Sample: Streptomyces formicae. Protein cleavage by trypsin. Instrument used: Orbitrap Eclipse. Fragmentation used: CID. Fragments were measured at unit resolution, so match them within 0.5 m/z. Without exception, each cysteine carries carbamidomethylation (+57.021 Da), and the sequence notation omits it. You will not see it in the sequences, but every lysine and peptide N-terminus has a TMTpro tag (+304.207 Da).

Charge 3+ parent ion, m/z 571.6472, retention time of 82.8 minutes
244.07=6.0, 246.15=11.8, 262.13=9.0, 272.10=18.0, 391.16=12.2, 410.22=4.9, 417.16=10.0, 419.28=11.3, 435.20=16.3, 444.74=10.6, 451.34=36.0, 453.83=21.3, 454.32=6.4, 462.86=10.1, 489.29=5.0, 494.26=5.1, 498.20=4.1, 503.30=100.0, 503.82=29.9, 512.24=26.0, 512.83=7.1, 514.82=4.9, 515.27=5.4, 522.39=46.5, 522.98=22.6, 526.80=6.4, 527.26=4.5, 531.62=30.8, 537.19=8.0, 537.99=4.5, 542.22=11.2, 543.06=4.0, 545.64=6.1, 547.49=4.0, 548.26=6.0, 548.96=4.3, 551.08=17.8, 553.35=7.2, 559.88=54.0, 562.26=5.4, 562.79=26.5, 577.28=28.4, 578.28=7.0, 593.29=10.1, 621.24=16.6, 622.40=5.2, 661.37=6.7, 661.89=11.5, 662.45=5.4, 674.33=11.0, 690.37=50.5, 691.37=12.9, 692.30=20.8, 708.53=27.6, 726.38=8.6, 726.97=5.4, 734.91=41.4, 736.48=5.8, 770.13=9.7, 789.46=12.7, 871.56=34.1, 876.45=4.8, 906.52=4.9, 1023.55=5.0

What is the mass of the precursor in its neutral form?
Computed: 1711.920 Da. Method: (m/z − 1.00728) × 3.

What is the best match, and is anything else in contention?
AFVNTSVIWESR (confidence 0.99)

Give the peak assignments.
503.30: b7-H2O²⁺, 559.88: b8-H2O²⁺, 690.37: y5, 577.28: y4, 512.24: b7²⁺, 453.83: b6-H2O²⁺, 691.37: y5 M+1, 789.46: y6, 391.16: y3, 661.89: b9²⁺, 419.28: b5²⁺, 462.86: b6²⁺, 770.13: b11²⁺, 262.13: y2, 726.38: b10²⁺, 578.28: y4 M+1, 244.07: y2-H2O, 736.48: b4, 622.40: b3, 489.29: y8²⁺, 1023.55: b7, 906.52: b6-H2O, 876.45: y7

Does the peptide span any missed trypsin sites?
None were missed.

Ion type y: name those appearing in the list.
y2, y3, y4, y5, y6, y7 and y8.

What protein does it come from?
Mannose-1-phosphate guanylyltransferase / Phosphomannomutase (KY5_1117c, A0A291Q3S1), residues 368 to 379 (shared; other genes: 1).